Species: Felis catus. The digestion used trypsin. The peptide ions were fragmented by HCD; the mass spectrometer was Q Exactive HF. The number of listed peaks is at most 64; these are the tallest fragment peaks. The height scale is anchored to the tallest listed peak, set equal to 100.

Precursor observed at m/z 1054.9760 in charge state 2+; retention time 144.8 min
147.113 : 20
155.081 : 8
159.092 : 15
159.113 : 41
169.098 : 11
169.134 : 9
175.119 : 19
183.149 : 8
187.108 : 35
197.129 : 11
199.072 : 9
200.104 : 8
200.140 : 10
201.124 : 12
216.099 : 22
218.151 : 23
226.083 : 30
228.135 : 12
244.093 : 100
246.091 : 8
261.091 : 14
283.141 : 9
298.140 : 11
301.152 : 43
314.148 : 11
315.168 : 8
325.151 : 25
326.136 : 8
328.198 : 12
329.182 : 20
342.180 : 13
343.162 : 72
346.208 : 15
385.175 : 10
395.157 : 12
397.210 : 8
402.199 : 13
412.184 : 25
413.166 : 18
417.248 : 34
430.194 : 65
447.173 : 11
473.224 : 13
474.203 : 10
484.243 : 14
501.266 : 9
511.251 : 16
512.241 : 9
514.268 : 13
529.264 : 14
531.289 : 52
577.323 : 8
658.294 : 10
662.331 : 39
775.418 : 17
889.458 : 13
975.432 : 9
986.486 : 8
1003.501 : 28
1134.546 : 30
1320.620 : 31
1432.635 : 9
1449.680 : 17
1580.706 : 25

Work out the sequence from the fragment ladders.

Neutral mass 2107.937 Da (precursor m/z 1054.9760, 2+).

For the y series, read from the C-terminus and start from water plus a proton (19.018):
y1 147.113: +128.095 = K
y2 218.151: +71.038 = A
y3 346.208: +128.057 = Q
y4 417.248: +71.040 = A
y5 531.289: +114.041 = N
y6 662.331: +131.042 = M
y7 775.418: +113.087 = L/I
y8 889.458: +114.040 = N
y9 1003.501: +114.043 = N
y10 1134.546: +131.045 = M
y11 1320.620: +186.074 = W
y12 1449.680: +129.060 = E
y13 1580.706: +131.026 = M
Delta (MH+ - last y): 528.24 = a gap of unknown composition

b ions in order from the N-terminus, measured from a proton (1.007):
b2 187.108: +186.101 = a gap (could be S + V, in either order)
b3 301.152: +114.044 = N
b4 430.194: +129.042 = E
b5 529.264: +99.070 = V
b 975.432: +446.168 = a gap of unknown composition

These steps get as far as [gap 186.101]NEVMEWMNNLMNAQAK, leaving the gaps open. I and L are not distinguished.

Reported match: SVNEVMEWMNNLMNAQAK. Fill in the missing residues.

186.101 = SV (calculated 186.100)
The peptide's calculated mass is 2107.949 Da.

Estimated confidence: secure
Interpreted peaks: 147.11 (y1) | 159.09 (imm(W)) | 159.11 (a2) | 169.10 (b2-18) | 187.11 (b2) | 200.10 (int(AQ)) | 200.14 (y2-18) | 201.12 (y2-17) | 216.10 (int(NE-28)) | 218.15 (y2) | 226.08 (int(NE-18)) | 228.14 (int(NL)) | 244.09 (int(NE)) | 246.09 (int(MN)) | 261.09 (int(ME)) | 283.14 (b3-18) | 301.15 (b3) | 314.15 (int(NAQ)) | 325.15 (int(VNE-18)) | 328.20 (y3-18) | 329.18 (y3-17) | 342.18 (int(NNL)) | 343.16 (int(VNE)) | 346.21 (y3) | 402.20 (a4) | 412.18 (b4-18) | 413.17 (b4-17) | 417.25 (y4) | 430.19 (b4) | 447.17 (int(MEW)) | 474.20 (int(NEVM)) | 501.27 (a5) | 511.25 (b5-18) | 512.24 (b5-17) | 514.27 (y5-17) | 529.26 (b5) | 531.29 (y5) | 662.33 (y6) | 775.42 (y7) | 889.46 (y8) | 975.43 (b8) | 986.49 (y9-17) | 1003.50 (y9) | 1134.55 (y10) | 1320.62 (y11) | 1432.64 (y12-17) | 1449.68 (y12) | 1580.71 (y13)